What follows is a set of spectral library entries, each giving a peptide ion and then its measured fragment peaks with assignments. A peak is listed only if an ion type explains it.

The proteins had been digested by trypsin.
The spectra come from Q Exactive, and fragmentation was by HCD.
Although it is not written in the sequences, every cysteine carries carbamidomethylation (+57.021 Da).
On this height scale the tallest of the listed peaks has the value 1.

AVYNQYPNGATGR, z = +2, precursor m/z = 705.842
101.071 <0.05> "Q immonium"
136.076 <0.30> "Y immonium"
143.118 <0.12> "a(2)"
171.113 <0.09> "b(2)"
175.119 <0.05> "y(1)"
232.140 <0.04> "y(2)"
243.109 <0.08> "internal NQ"
278.113 <0.11> "internal YN"
333.188 <0.05> "y(3)"
334.176 <0.06> "b(3)"
406.171 <0.17> "internal YNQ"
448.222 <0.05> "b(4)"
461.244 <0.03> "y(5)"
559.250 <0.07> "b(5)-NH3"
569.237 <0.04> "internal YNQY"
575.289 <0.05> "y(6)"
576.279 <0.07> "b(5)"
612.272 <0.04> "y(11)-NH3++"
655.313 <0.04> "y(7)-NH3"
672.341 <1.00> "y(7)"
697.323 <0.05> "parent-NH3++"
722.316 <0.04> "b(6)-NH3"
739.340 <0.05> "b(6)"
835.404 <0.39> "y(8)"
946.436 <0.05> "y(9)-NH3"
963.462 <0.13> "y(9)"
1077.506 <0.15> "y(10)"
1240.571 <0.08> "y(11)"
Match confidence: 0.99

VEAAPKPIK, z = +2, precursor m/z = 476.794
70.066 <0.14> "P immonium"
72.082 <1.00> "V immonium"
84.081 <0.11> "K-NH3 immonium"
86.097 <0.16> "L/I immonium"
102.055 <0.15> "E immonium"
129.102 <0.13> "y(1)-H2O"
130.086 <0.09> "y(1)-NH3"
147.113 <0.17> "y(1)"
201.123 <0.78> "a(2)"
226.155 <0.31> "internal PK"
229.118 <0.75> "b(2)"
291.703 <0.12> "y(5)++"
300.155 <0.30> "b(3)"
357.249 <0.30> "y(3)"
362.740 <0.13> "y(7)++"
418.255 <0.23> "y(8)-H2O++"
436.292 <0.07> "internal PKPI"
582.397 <0.42> "y(5)"
653.431 <0.14> "y(6)"
724.470 <0.66> "y(7)"
853.514 <0.14> "y(8)"
Match confidence: 0.99